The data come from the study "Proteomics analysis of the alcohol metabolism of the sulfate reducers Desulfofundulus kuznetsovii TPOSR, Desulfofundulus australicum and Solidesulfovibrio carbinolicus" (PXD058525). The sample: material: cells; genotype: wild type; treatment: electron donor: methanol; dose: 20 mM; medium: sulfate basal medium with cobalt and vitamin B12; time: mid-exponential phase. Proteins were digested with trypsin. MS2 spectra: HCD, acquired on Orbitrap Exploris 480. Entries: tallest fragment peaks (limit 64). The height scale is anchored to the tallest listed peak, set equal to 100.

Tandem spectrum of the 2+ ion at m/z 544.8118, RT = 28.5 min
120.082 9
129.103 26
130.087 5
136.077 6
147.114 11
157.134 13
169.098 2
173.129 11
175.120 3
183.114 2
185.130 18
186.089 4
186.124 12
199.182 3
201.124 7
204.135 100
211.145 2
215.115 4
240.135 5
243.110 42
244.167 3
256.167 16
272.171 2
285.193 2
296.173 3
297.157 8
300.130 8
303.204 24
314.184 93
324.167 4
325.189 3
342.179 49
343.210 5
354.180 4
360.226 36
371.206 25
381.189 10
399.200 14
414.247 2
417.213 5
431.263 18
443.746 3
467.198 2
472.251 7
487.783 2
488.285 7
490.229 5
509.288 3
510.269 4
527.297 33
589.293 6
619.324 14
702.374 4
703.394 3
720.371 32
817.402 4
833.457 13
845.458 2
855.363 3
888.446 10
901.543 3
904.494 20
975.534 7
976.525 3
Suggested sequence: LAALTFEAPR
Certainty: very high, 99%
Close rivals: none found
Modifications: none | Chemical formula: C50H81N13O14 | Precursor error: +5.9 ppm | Bonds covered: 9 of 9 | From protein: 1-deoxy-D-xylulose 5-phosphate reductoisomerase (dxr, A0A4P6HPA3) | Location: 325-334
Peak assignments: 175.120: y1 +R, 272.171: y2 +P, 343.210: y3 +A, 472.251: y4 +E, 619.324: y5 +F, 720.371: y6 +T, 833.457: y7 +L, 904.494: y8 +A, 975.534: y9 +A, 185.130: b2 +LA, 256.167: b3 +A, 443.746: y8-H2O^2, 157.134: a2, 120.082: immonium F